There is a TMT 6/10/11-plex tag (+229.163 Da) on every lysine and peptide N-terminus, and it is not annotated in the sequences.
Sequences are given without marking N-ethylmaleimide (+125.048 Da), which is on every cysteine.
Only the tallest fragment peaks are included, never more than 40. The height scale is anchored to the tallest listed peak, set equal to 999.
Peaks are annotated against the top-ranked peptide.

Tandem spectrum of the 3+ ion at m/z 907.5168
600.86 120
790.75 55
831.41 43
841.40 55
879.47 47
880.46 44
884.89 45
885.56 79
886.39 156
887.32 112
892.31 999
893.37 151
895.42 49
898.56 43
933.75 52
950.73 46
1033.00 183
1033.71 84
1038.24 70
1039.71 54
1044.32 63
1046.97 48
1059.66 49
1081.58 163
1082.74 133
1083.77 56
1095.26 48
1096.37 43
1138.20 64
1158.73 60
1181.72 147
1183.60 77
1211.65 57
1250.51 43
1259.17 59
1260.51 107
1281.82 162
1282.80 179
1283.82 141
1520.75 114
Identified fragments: 1211.65 [y12]; 1520.75 [y15 +PLV]; 1038.24 [y21 2+]; 1081.58 [y22 2+ +S]; 1138.20 [y23 2+ +L]; 1181.72 [y24 2+ +S]; 831.41 [b6]; 1044.32 [b9 +AAA]; 600.86 [b10 2+ +R]; 790.75 [b14 2+]; 841.40 [b15 2+ +T]; 1033.00 [b19 2+]; 1183.60 [b10-NH3]
First choice: ESLSGQAAARPLVATVGLNVPAS(fo)VR
Conf.: likely, 80%
Precursor neutral mass: 2719.529 Da

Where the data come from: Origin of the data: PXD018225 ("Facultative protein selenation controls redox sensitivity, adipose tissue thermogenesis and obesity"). Organism(s): Mus musculus. Tissue homogenized with TCEP and iodoacetamide or NEM alkylation, LysC/trypsin digestion, C18 SPE; nanoLC C18 180 min gradient, data-dependent MS/MS on Orbitrap (Fusion/Velos), some experiments with TMT SPS-MS3 quantitation. Digestion was done with trypsin. MS/MS on LTQ Orbitrap Velos, fragmentation by CID. Fragment tolerance: 0.5 m/z.